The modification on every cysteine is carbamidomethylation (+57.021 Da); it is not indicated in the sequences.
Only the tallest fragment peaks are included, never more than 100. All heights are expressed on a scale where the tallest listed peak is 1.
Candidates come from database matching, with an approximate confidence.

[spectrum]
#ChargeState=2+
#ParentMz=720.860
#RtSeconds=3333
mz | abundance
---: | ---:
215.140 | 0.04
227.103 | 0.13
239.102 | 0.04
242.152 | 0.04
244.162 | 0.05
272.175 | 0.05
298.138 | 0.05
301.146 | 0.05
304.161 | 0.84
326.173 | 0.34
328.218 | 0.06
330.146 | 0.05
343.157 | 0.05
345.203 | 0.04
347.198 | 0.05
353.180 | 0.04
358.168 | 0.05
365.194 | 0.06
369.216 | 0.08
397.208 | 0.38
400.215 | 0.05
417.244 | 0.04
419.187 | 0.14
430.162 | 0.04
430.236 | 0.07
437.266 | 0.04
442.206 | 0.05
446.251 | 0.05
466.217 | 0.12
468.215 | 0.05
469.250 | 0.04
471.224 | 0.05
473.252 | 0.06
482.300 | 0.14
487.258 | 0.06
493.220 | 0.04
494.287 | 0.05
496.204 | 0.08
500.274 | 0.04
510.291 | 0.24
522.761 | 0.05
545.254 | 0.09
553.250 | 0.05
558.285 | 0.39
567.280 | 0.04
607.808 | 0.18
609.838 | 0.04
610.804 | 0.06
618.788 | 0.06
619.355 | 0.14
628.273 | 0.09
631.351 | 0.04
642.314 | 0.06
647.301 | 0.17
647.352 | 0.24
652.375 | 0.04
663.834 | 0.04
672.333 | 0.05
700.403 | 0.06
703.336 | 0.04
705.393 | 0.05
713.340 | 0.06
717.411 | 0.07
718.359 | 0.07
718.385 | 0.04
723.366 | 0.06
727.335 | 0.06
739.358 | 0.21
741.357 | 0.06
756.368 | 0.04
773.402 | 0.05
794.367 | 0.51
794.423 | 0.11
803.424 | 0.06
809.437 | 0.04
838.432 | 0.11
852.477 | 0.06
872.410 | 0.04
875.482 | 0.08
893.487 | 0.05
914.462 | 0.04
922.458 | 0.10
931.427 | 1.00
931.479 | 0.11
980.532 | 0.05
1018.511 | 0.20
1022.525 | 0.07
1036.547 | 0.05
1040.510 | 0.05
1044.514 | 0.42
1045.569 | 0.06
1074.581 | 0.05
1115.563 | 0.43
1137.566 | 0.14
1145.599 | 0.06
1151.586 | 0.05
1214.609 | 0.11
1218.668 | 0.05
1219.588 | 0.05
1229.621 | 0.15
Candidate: PEVALHFVEDER
Confidence: 0.99
Modified residues: none | Monoisotopic mass: 1439.7045 Da | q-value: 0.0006 | Precursor neutral mass: 1439.705 Da | Specificity: one end was not made by the enzyme | Order not fixed by the main ion series: E11-R12
Ion assignments: 227.103 b2, 304.161 y2, 326.173 b3, 369.216 a4, 397.208 b4, 419.187 y3, 466.217 y7^2+, 482.300 a5, 510.291 b5, 522.761 y8^2+, 558.285 y9^2+, 607.808 y10^2+, 619.355 a6, 647.301 y5, 647.352 b6, 672.333 y11^2+, 794.367 y6, 794.423 b7, 875.482 b8-H2O, 893.487 b8, 931.427 y7, 1022.525 b9, 1044.514 y8, 1115.563 y9, 1137.566 b10, 1214.609 y10

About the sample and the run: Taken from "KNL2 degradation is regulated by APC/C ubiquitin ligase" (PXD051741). Species sampled: Arabidopsis thaliana. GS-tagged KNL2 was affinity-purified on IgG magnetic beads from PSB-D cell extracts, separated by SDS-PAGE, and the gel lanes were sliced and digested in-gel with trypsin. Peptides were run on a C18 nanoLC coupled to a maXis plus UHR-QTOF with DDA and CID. Sample details: extract: IgG bead affinity purification, in-gel tryptic digest. Protease for the digest: trypsin. MS/MS acquired on maXis.